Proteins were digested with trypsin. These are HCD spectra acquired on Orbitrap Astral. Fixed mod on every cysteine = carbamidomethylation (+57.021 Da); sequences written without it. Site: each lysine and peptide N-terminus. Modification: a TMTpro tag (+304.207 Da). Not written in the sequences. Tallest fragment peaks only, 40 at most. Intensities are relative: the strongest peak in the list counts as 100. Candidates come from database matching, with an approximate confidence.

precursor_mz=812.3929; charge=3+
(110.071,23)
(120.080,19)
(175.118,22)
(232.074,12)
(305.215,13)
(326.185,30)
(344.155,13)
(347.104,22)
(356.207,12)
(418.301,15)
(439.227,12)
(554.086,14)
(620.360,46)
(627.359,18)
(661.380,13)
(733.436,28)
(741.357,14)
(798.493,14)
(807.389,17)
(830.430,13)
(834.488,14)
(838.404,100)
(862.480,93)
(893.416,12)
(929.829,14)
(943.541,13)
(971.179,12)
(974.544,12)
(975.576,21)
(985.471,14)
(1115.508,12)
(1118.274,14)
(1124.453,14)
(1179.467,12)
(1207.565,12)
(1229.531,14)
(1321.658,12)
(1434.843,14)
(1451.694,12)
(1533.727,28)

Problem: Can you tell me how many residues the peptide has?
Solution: It contains 19 residues.

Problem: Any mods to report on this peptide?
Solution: Nope.

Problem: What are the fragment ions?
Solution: 175.118 = y1, 439.227 = y3, 741.357 = y7, 838.404 = y8, 985.471 = y9, 1229.531 = y11, 418.301 = b1, 620.360 = b3, 733.436 = b4, 862.480 = b5, 975.576 = b6, 1321.658 = b9, 834.488 = a5, 232.074 = int CA, 120.080 = immonium F, 305.215 = cleaved tag

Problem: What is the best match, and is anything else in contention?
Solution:
* ISDLEICADEFPGSSATYR: almost certain

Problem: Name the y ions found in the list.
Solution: y1, y3, y7, y8, y9 and y11.

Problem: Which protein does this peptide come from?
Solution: tRNA N(3)-cytidine methyltransferase METTL2A (METTL2A, Q96IZ6), residues 165 to 183; it is shared, with other genes numbering 1.

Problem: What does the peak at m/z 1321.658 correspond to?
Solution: The signal at m/z 1321.658 corresponds to b9, namely the first 9 residues (ISDLEICAD), charge 1+.